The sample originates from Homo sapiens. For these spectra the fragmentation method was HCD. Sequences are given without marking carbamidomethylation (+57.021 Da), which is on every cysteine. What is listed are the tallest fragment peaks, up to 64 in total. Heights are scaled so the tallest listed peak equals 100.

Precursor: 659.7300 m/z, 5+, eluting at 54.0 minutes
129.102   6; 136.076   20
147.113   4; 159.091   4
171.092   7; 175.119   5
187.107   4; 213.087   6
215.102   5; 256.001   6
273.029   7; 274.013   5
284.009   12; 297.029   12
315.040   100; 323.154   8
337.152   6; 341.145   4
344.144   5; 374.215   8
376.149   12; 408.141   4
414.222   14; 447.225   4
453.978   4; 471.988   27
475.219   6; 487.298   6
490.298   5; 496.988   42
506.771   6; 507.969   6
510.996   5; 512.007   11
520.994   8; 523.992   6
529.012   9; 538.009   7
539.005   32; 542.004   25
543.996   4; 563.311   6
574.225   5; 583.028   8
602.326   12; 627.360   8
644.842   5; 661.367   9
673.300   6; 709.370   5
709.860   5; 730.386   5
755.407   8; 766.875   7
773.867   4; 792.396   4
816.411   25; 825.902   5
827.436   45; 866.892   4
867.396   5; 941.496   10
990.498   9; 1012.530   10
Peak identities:
  175.119 y1 +R
  490.298 y4 +TTL
  627.360 y5 +H
  755.407 y6 +Q
  941.496 y7 +W
  1012.530 y8 +A
  506.771 y8++
  563.311 y9++ +L
  644.842 y10++ +Y
  709.370 y11++ +E
  766.875 y12++ +D
  816.411 y13++ +V
  136.076 Y immonium
  159.091 W immonium
Peptide: DYWYPQDLQARARVDEYLAWQHTTLR [fairly high]
PTMs: none
Molecular formula: C150H216N42O43
Theoretical neutral mass: 3293.6006 Da
Precursor mass error: +3.9 ppm
Explained intensity: 18%
Backbone bonds with an ion: 11 of 25
Protein: Glutathione S-transferase theta-1 (GSTT1, P30711)
Residues: 82-107
Taxon: Homo sapiens
Residues the ladder does not order: D1-R13, T23-L25